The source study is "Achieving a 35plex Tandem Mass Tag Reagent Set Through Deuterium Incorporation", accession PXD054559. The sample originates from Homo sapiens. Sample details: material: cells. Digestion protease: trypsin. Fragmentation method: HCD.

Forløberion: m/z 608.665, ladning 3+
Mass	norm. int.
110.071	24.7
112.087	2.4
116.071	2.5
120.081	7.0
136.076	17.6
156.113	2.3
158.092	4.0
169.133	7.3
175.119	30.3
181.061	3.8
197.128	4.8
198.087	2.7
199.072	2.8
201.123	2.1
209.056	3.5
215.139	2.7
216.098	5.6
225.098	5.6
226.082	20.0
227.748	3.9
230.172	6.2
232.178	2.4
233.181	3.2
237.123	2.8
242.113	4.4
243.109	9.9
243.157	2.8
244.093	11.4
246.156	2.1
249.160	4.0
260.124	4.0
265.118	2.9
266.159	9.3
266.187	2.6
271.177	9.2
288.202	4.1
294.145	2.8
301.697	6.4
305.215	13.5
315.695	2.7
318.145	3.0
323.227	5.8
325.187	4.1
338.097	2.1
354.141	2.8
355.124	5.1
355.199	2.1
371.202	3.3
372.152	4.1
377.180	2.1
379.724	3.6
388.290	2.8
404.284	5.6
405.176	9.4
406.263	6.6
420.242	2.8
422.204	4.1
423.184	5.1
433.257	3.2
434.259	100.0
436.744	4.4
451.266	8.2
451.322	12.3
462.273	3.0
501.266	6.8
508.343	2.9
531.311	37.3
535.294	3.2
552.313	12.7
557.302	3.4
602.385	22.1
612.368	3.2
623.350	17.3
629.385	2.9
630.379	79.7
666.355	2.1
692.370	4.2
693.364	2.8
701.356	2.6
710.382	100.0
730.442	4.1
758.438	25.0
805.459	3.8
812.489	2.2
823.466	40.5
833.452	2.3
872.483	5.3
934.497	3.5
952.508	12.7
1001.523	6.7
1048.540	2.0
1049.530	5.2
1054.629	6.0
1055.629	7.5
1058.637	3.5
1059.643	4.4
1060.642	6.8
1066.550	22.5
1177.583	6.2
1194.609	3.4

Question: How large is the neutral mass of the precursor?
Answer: 1822.973 Da; that is (m/z − 1.00728) times 3.

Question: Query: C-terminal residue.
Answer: Arginine [R].

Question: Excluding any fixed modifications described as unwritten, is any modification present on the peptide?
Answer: Yes; a TMTpro tag on the N-terminus.

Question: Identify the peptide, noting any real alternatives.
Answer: (+304.21)-EPVQNEISATYIR
Est. probability: 0.99

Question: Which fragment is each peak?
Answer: 112.087: imm(R-NH3) | 136.076: imm(Y) | 158.092: y1-NH3 | 169.133: int. PV-CO | 175.119: y1 | 197.128: int. PV | 201.123: int. IS | 216.098: int. NE-CO | 226.082: int. NE-H2O | 237.123: int. TY-CO | 242.113: int. SAT-H2O | 243.109: int. QN | 244.093: int. NE | 260.124: int. SAT | 265.118: int. TY | 271.177: y2-NH3 | 288.202: y2 | 305.215: intact tag | 325.187: int. PVQ | 354.141: int. QNE-H2O | 372.152: int. QNE | 406.263: a1 | 423.184: int. SATY | 433.257: y3-H2O | 434.259: b1 | 451.266: y3 | 531.311: b2 | 552.313: y4 | 602.385: a3 | 612.368: b3-H2O | 623.350: y5 | 630.379: b3 | 692.370: y6-H2O | 710.382: y6 | 730.442: a4 | 758.438: b4 | 805.459: y7-H2O | 823.466: y7 | 872.483: b5 | 934.497: y8-H2O | 952.508: y8 | 1001.523: b6 | 1048.540: y9-H2O | 1049.530: y9-NH3 | 1066.550: y9 | 1177.583: y10-NH3 | 1194.609: y10

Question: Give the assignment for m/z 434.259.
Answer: m/z 434.259 represents b1, namely the first residue (E), charge 1+.

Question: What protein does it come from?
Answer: Nicotinamide/nicotinic acid mononucleotide adenylyltransferase 3 (NMNAT3, Q96T66), residues 194 to 206.

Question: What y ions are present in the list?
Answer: y1, y2, y3, y4, y5, y6, y7, y8, y9 and y10.

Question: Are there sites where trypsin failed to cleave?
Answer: Missed cleavages: none.